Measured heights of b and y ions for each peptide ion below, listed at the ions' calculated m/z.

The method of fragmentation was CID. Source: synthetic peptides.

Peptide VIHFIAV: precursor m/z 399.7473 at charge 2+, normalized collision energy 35
118.086 11 y_1+
189.123 23 y_2+
341.208 17 b_6++
350.219 3 b_3+
449.276 1 y_4+
497.287 4 b_4+
586.335 3 y_5+
610.371 40 b_5+
681.408 100 b_6+
699.419 2 y_6+

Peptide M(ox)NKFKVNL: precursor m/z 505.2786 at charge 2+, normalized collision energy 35
246.145 12 y_2+
262.086 8 b_2+
333.176 1 b_5++
345.213 5 y_3+
374.739 4 y_6++
382.710 6 b_6++
390.181 9 b_3+
431.761 11 y_7++
439.731 27 b_7++
473.308 100 y_4+
537.249 9 b_4+
620.377 35 y_5+
665.344 10 b_5+
748.472 15 y_6+
764.412 20 b_6+
862.515 3 y_7+

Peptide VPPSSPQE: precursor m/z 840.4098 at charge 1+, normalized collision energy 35
276.119 2 y_2+
294.181 1 b_3+
373.172 56 y_3+
381.213 2 b_4+
460.204 12 y_4+
468.245 32 b_5+
547.236 1 y_5+
565.298 3 b_6+
644.289 50 y_6+
693.357 23 b_7+
741.341 100 y_7+

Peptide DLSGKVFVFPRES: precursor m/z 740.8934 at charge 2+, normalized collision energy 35
229.118 2 b_2+
235.092 3 y_2+
316.150 4 b_3+
367.695 2 y_6++
373.172 4 b_4+
374.205 2 b_7++
391.194 3 y_3+
441.229 2 y_7++
488.246 45 y_4+
490.764 2 y_8++
497.274 2 b_9++
501.267 15 b_5+
554.811 8 y_9++
583.322 20 y_10++
600.335 43 b_6+
623.851 6 b_11++
626.838 40 y_11++
635.315 68 y_5+
683.380 38 y_12++
688.372 27 b_12++
734.383 16 y_6+
747.404 7 b_7+
846.472 30 b_8+
881.452 100 y_7+
980.520 76 y_8+
993.540 23 b_9+
1090.593 2 b_10+
1108.615 5 y_9+
1165.636 4 y_10+
1252.668 3 y_11+

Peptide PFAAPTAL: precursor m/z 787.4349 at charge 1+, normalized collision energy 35
245.128 4 b_2+
304.187 2 y_3+
316.166 17 b_3+
387.203 32 b_4+
401.239 94 y_4+
472.277 21 y_5+
484.255 5 b_5+
543.314 10 y_6+
585.303 11 b_6+
656.340 100 b_7+
690.382 2 y_7+

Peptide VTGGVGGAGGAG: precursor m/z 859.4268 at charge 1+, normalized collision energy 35
389.178 5 y_6+
446.199 23 y_7+
471.256 2 b_6+
528.278 6 b_7+
545.268 6 y_8+
599.315 23 b_8+
602.289 8 y_9+
656.336 11 b_9+
659.311 48 y_10+
713.358 20 b_10+
760.358 6 y_11+
784.395 100 b_11+